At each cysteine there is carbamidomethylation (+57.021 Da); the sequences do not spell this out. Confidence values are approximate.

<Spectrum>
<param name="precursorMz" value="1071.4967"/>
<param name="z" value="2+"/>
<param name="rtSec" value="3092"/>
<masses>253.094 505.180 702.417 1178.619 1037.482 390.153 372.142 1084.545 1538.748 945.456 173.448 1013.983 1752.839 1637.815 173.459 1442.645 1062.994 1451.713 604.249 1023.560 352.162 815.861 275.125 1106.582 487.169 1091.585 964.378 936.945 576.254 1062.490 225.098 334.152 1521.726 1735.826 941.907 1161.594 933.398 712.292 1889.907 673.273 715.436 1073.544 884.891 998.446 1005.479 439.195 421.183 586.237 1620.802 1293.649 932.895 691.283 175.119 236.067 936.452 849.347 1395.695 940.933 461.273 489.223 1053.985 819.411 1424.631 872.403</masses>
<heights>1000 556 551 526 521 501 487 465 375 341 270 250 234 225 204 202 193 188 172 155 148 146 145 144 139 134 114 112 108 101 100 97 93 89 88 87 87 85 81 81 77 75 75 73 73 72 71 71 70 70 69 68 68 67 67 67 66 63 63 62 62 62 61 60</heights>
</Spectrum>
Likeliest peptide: DHHDVSGTDSPFRETSNIK - very strong
Formula: C89H136N28O34
Error: +0.7 ppm
Order not shown by the fragments: G7-T8, P11-T15, S16-N17
Peak labels: 225.10 -> a2 | 253.09 -> b2 | 275.13 -> internal-HH | 352.16 -> internal-HDV | 372.14 -> b3-H2O | 390.15 -> b3 | 439.20 -> internal-HDVS | 461.27 -> y4 | 487.17 -> b4-H2O | 489.22 -> internal-HHDV | 505.18 -> b4 | 576.25 -> a5 | 586.24 -> b5-H2O | 604.25 -> b5 | 673.27 -> b6-H2O | 691.28 -> b6 | 819.41 -> y15++ | 849.35 -> b8 | 932.90 -> b17-H2O++ | 933.40 -> b17-NH3++ | 936.45 -> y17-H2O++ | 936.95 -> y17-NH3++ | 941.91 -> b17++ | 945.46 -> y17++ | 964.38 -> b9 | 998.45 -> b18++ | 1005.48 -> y18-NH3++ | 1013.98 -> y18++ | 1062.49 -> p-H2O++ | 1062.99 -> p-NH3++ | 1091.59 -> y9 | 1161.59 -> y10-NH3 | 1178.62 -> y10 | 1293.65 -> y11 | 1451.71 -> y13 | 1521.73 -> y14-NH3 | 1538.75 -> y14 | 1620.80 -> y15-NH3 | 1637.82 -> y15 | 1735.83 -> y16-NH3 | 1752.84 -> y16 | 1889.91 -> y17

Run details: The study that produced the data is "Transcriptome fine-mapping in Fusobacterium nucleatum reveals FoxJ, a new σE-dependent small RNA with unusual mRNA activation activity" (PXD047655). Species of origin: Fusobacterium nucleatum subsp. nucleatum ATCC 23726. Protease: trypsin. Measured on Orbitrap Fusion (HCD).